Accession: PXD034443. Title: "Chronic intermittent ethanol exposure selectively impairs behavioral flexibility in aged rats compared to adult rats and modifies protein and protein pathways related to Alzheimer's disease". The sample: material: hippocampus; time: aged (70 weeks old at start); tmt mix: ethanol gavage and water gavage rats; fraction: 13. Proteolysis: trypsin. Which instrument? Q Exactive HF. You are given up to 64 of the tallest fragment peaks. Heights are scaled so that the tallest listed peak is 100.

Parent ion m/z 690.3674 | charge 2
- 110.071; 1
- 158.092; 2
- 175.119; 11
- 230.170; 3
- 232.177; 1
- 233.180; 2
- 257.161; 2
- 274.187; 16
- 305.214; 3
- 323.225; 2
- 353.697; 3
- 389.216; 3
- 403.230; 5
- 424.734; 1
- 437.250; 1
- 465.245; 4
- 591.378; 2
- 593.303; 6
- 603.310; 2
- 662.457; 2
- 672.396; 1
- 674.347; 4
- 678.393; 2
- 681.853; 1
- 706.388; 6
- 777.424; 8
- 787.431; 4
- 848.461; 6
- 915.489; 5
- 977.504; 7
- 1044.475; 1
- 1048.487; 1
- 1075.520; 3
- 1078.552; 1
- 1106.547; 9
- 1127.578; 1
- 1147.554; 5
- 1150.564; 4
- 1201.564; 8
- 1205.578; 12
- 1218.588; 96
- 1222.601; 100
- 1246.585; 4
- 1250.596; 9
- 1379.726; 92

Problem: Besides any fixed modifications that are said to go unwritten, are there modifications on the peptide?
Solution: Yes. The peptide carries the following: a TMTpro tag on the N-terminus and carbamidomethylation on C1.

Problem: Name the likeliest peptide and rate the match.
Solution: [TMTpro]-C[Carbamidomethyl]QLAAEEVR - 0.99

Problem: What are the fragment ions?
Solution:
158.092,y(1)-NH3
175.119,y(1)
257.161,y(2)-NH3
274.187,y(2)
305.214,intact tag
403.230,y(3)
437.250,a(1)
465.245,b(1)
593.303,b(2)
603.310,y(5)
674.347,y(6)
678.393,a(3)
681.853,prec-NH3 2+
706.388,b(3)
777.424,b(4)
787.431,y(7)
848.461,b(5)
915.489,y(8)
977.504,b(6)
1078.552,a(7)
1106.547,b(7)
1379.726,prec